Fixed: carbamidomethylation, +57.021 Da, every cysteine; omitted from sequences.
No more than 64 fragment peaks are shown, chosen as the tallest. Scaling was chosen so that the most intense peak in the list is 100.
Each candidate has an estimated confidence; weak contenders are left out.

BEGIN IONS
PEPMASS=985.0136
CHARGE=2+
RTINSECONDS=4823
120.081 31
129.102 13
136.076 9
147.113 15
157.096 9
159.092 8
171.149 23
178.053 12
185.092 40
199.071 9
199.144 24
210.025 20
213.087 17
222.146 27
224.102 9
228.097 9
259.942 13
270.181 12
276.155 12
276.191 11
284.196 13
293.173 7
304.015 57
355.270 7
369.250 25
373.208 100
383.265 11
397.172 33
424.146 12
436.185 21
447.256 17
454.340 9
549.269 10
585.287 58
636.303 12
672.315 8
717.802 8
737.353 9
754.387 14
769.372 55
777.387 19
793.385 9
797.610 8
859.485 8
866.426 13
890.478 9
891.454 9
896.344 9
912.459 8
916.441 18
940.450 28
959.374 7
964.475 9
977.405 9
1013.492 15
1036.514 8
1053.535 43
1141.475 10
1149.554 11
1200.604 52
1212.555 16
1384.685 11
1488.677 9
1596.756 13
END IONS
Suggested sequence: VVLGIFQTM[+15.9949]NLTSLCEK - firm
Chemical formula: C86H145N21O27S2 | Theoretical neutral mass: 1968.0060 Da | Mass error: +3.4 ppm | Bond coverage: 10 of 16 | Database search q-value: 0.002 | From protein: NACHT, LRR and PYD domains-containing protein 13 (NLRP13, Q86W25) | Protein's organism: Homo sapiens
Peaks accounted for: y1 at 147.113 | y2 at 276.155 | y3 at 436.185 | y4 at 549.269 | y5 at 636.303 | y6 at 737.353 | y8 at 964.475 | y10 at 1212.555 | b2 at 199.144 | b4 at 369.250 | y1-H2O at 129.102 | a2 at 171.149 | immonium F at 120.081

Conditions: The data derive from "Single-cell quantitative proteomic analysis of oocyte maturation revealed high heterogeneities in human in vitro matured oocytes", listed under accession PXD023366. Sample: Homo sapiens. Experimental condition: material: oocyte (single cell); time: metaphase II; treatment: in vivo maturation. For digestion, trypsin was used. Setup: Q Exactive HF, HCD.